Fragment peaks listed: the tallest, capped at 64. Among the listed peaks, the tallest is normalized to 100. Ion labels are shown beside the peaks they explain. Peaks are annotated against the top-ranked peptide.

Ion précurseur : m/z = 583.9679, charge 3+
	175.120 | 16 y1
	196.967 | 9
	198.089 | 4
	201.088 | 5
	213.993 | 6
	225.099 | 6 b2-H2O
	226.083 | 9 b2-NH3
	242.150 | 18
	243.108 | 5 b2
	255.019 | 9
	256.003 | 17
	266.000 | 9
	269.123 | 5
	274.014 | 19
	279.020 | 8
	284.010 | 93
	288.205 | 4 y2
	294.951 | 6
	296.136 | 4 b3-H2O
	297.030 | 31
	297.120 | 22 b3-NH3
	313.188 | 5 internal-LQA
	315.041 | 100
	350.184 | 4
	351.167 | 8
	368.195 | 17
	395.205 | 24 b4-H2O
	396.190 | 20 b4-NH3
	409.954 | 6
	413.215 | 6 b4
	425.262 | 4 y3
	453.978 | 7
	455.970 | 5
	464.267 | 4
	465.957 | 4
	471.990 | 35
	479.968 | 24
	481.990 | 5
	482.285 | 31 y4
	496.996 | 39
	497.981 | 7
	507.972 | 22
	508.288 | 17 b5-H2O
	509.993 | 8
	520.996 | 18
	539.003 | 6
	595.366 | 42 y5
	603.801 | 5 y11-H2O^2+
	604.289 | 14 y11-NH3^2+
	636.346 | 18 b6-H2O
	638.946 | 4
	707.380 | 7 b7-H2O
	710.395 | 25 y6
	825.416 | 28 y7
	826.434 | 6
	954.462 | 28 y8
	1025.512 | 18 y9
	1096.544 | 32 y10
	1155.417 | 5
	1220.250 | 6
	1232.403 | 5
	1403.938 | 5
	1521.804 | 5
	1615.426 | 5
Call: QNAVLQAAQ(+0.98)DDLGHLR [high, 99%]
Molecular formula: C73H120N24O26 | Calculated mass: 1748.8806 Da | Precursor mass error: +0.7 ppm | Order not fixed by the main ion series: Q1-N2, A3-V4, L5-Q6

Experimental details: The sample was taken from Homo sapiens. Enzymatic digestion was performed using trypsin. Ion dissociation was performed by HCD.